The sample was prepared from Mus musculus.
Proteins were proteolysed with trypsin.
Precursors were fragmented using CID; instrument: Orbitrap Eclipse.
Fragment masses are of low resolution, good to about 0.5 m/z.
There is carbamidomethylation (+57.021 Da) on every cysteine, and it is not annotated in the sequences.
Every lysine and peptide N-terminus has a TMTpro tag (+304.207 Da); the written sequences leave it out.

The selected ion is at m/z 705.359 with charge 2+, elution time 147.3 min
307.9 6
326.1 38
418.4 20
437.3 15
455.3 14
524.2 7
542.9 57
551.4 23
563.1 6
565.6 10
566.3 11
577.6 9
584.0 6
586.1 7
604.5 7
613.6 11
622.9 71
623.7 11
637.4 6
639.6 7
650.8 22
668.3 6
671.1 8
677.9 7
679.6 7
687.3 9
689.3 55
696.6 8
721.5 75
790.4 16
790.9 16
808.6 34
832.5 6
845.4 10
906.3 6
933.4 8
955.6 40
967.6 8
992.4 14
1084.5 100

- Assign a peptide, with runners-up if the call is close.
  LFGVSFECF
Confidence in the match: confident, 99%
Next best: -

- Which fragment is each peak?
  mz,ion
1084.5,b7
721.5,b4
689.3,y5
955.6,b6
326.1,y2
808.6,b5
418.4,b1
790.4,b5-H2O
437.3,y3-H2O
455.3,y3
992.4,y8
565.6,b2
845.4,y7
696.6,precursor-H2O++
604.5,b3-H2O

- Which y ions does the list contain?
  y2, y3, y5, y7 and y8.

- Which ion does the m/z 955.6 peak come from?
  Identity of m/z 955.6: b6 - the first 6 residues (LFGVSF), charge 1+.

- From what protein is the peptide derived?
  mRNA (2'-O-methyladenosine-N(6)-)-methyltransferase (Pcif1, P59114), residues 503 to 511.